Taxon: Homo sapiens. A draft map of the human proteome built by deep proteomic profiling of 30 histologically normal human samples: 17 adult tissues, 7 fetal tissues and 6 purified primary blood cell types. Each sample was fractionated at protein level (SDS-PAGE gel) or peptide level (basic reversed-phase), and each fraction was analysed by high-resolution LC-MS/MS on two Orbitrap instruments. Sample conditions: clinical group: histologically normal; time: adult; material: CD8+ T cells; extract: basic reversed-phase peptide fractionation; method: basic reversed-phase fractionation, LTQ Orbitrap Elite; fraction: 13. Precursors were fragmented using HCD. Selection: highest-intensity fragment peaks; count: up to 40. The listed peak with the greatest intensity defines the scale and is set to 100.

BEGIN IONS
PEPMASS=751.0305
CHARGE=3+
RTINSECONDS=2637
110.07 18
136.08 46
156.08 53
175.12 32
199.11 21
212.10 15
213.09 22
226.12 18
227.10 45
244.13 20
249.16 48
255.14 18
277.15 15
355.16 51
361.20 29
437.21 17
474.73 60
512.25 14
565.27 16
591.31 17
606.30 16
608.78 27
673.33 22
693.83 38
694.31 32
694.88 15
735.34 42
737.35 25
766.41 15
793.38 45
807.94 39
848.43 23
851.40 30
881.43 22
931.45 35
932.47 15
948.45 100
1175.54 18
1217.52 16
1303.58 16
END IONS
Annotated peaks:
ion	m/z
imm H	110.07
imm Y	136.08
y1	156.08
int(TP)	199.11
int(PGG)	212.10
int(QP)	226.12
int(PE)	227.10
a2	249.16
y2	255.14
b2	277.15
int(PEQ)	355.16
int(PGGPQ)	437.21
y9^2+	474.73
y4	512.25
int(PGGPQQ)	565.27
b6	735.34
y6	737.35
b7	848.43
y8	851.40
y9	948.45
Assignment: YLYGHTLTPEQPGGPQQEVH
Match confidence: 90%
Calculated monoisotopic mass: 2250.0705 Da
Share of listed intensity explained: 58%
From protein: Protein-glucosylgalactosylhydroxylysine glucosidase (PGGHG, Q32M88)
Taxon: Homo sapiens
Order not shown by the fragments: Y1-L2, Y3-T6, T8-Q11, P15-Q16, Q17-E18